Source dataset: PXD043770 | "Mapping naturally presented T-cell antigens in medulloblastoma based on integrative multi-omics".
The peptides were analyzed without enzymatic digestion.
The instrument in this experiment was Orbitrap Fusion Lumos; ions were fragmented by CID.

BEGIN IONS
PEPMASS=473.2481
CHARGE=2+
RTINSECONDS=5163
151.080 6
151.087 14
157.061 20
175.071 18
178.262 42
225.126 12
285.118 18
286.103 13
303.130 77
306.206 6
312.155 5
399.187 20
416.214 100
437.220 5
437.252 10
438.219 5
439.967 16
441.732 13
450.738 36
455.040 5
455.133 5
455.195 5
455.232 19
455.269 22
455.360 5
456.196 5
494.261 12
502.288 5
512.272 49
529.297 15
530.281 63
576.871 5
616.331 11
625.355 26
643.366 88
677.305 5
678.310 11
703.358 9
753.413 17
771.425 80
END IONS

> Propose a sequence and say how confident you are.
SSQLLTPAE
Est. probability: 98%

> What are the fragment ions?
530.28 is y5, 643.37 is y6, 771.43 is y7, 175.07 is b2, 303.13 is b3, 416.21 is b4, 529.30 is b5, 625.36 is y6-H2O, 753.41 is y7-H2O, 157.06 is b2-H2O, 285.12 is b3-H2O, 286.10 is b3-NH3, 399.19 is b4-NH3, 512.27 is b5-NH3

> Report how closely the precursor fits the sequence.
The calculated m/z comes out at 473.2480, for an error of +0.2 ppm.

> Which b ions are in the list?
b2, b3, b4 and b5.

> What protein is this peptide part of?
BCL-6 corepressor-like protein 1 (BCORL1, Q5H9F3), residues 1736 to 1744.